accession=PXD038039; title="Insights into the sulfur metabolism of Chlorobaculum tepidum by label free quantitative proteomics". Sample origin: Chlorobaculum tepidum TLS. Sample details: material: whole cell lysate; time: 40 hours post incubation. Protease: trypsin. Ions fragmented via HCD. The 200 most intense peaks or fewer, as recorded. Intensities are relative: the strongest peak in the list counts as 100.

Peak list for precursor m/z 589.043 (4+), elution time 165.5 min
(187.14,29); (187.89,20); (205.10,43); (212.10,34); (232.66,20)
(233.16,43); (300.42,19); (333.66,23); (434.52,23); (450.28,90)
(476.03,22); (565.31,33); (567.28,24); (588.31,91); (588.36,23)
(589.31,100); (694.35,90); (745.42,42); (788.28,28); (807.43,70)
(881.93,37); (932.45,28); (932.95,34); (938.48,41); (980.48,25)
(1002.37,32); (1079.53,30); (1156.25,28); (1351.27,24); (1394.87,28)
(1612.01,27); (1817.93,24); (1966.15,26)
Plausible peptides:
#1 ATGFLTTGHTGLEEMIEDFRK: 0.90
Formula: C103H161N27O34S
Bond coverage: 7 of 20
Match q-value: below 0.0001
Species: Chlorobaculum tepidum
What each peak is: [(205.10, "int GF"), (212.10, "b3-H2O"), (450.28, "y3"), (565.31, "y4"), (694.35, "y5"), (807.43, "y6"), (881.93, "y15^2"), (932.45, "y16^2"), (932.95, "y16^2 M+1"), (938.48, "y7"), (980.48, "y17-NH3^2")]